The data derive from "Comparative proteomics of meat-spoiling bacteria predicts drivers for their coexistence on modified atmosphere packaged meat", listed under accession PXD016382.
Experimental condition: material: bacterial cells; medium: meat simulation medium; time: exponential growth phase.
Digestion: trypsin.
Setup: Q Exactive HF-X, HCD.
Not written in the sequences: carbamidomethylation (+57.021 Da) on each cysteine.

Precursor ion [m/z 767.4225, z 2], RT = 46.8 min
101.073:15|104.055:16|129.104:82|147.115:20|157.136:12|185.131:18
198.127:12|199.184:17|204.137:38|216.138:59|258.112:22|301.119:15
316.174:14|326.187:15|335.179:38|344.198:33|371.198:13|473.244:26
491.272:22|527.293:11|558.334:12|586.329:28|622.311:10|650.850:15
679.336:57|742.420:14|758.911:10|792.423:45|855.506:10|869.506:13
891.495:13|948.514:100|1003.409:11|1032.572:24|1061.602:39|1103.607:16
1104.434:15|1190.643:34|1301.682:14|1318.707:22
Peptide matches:
1) SKQEIGVIGMGVMGK | very strong
Modified residues: none | Calculated monoisotopic mass: 1532.8055 Da | Mass error: +16.3 ppm | Share of listed intensity explained: 83% | Cleavages seen: 12 of 14 | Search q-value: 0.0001 | Protein: 6-phosphogluconate dehydrogenase, decarboxylating (gndA, A0A1D2LDY5) | Species: Brochothrix thermosphacta | Precursor neutral mass: 1532.830 Da
Ion assignments: {"101.073": "immonium Q", "104.055": "immonium M", "129.104": "y_1-H2O+", "147.115": "y_1+", "198.127": "b_2-H2O+", "204.137": "y_2+", "216.138": "b_2+", "258.112": "int. QE", "326.187": "b_3-H2O+", "335.179": "y_3+", "344.198": "b_3+", "371.198": "int. QEI", "473.244": "b_4+", "491.272": "y_5+", "558.334": "a_5+", "586.329": "b_5+", "622.311": "y_6+", "650.850": "y_13-H2O++", "679.336": "y_7+", "742.420": "b_7+", "758.911": "precursor-NH3++", "792.423": "y_8+", "855.506": "b_8+", "891.495": "y_9+", "948.514": "y_10+", "1061.602": "y_11+", "1190.643": "y_12+", "1301.682": "y_13-NH3+", "1318.707": "y_13+"}